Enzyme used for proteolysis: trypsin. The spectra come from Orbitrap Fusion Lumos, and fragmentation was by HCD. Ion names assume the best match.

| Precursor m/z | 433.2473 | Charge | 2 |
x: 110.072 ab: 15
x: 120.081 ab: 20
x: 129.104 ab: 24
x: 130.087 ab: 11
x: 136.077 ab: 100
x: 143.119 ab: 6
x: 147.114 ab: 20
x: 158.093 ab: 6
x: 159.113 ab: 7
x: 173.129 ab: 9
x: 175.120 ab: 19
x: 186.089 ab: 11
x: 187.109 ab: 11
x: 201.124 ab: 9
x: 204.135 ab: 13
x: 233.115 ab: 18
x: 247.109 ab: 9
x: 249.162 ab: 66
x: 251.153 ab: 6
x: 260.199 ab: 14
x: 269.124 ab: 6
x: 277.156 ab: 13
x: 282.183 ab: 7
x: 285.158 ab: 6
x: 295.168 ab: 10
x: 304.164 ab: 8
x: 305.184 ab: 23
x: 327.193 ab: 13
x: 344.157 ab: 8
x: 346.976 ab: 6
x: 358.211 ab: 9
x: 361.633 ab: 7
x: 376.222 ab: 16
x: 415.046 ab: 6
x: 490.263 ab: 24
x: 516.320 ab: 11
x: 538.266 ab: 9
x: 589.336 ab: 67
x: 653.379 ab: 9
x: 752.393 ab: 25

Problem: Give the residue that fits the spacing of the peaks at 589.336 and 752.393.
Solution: A difference of 163.057 is observed; it matches tyrosine (Y), residue mass 163.063.

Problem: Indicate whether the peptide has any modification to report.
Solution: No, none to report.

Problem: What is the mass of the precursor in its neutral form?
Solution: Evaluating 2 × (m/z − 1.00728) gives 864.480 Da.

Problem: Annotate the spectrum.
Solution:
- 147.11: y1 +K
- 204.14: y2 +G
- 305.18: y3 +T
- 589.34: y6 +VNA
- 295.17: y6++
- 752.39: y7 +Y
- 277.16: b2 +LY
- 376.22: b3 +V
- 490.26: b4 +N
- 129.10: y1-H2O
- 130.09: y1-NH3
- 187.11: y2-NH3
- 358.21: b3-H2O
- 249.16: a2
- 158.09: int. NA-CO
- 186.09: int. NA
- 285.16: int. VNA
- 344.16: int. NATG
- 136.08: immonium Y

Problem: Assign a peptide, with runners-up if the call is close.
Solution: LYVNATGK
Chance of being right: 0.99